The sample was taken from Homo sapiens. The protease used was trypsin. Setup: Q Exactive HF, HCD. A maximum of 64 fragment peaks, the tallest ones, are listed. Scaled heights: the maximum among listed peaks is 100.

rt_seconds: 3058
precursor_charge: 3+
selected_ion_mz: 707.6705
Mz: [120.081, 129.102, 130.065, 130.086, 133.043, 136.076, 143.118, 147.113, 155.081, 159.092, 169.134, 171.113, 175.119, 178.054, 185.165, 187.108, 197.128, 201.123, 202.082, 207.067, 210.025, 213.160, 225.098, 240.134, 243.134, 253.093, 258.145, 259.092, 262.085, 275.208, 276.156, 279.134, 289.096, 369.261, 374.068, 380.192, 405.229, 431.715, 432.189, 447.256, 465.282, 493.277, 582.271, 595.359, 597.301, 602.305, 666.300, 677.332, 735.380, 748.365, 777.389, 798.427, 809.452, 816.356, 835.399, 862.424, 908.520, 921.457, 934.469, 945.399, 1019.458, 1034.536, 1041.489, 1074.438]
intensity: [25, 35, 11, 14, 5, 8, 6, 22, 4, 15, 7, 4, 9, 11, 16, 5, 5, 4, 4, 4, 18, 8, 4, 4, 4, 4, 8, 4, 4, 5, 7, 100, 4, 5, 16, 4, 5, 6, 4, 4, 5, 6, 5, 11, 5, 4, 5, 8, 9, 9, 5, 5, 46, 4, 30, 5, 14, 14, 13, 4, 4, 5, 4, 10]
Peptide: TC[Carbamidomethyl]GPLASEEELVSAC[Carbamidomethyl]QLEK
Probability: 99%
Mods: carbamidomethylation on C2 and carbamidomethylation on C15; Chemical formula: C87H145N23O34S2; Calculated mass: 2119.9766 Da; Precursor error: +6.2 ppm; Explained intensity: 29%; Bond coverage: 10 of 18; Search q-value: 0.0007; Protein match: Protein PAT1 homolog 2 (PATL2, C9JE40); Precursor neutral mass: 2119.990 Da
Labelled peaks:
- 147.113: y1+
- 276.156: y2+
- 677.332: y5+
- 748.365: y6+
- 835.399: y7+
- 934.469: y8+
- 262.085: b2+
- 816.356: b8+
- 945.399: b9+
- 1074.438: b10+
- 129.102: y1-H2O+
- 130.086: y1-NH3+
- 258.145: y2-H2O+
- 921.457: y17-H2O++
- 582.271: b6-H2O+
- 133.043: C(cam) immonium